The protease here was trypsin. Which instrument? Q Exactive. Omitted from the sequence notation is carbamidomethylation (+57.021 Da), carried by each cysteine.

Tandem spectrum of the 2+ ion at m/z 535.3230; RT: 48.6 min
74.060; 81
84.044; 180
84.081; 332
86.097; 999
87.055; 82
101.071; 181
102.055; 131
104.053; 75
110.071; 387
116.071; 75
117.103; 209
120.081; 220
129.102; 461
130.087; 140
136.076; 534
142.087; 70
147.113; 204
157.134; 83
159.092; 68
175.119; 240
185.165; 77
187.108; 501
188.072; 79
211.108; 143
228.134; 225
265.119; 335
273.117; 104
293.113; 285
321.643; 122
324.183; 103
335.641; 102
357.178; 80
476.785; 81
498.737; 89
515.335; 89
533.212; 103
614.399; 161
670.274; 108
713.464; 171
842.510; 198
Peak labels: 175.119: y1, 515.335: y4, 614.399: y5, 713.464: y6, 842.510: y7, 228.134: b2, 357.178: b3, 476.785: y8-18^2, 211.108: b2-17, 84.044: immonium E-18, 86.097: immonium L/I, 101.071: immonium Q, 102.055: immonium E
Top hit: VQEVVQVLR
Confidence: firm, 99%
Next best: none
Formula: C47H84N14O14
Calculated monoisotopic mass: 1068.6291 Da
Mass error: +2.2 ppm
Bonds covered: 5 of 8
Observed mass: 1068.631 Da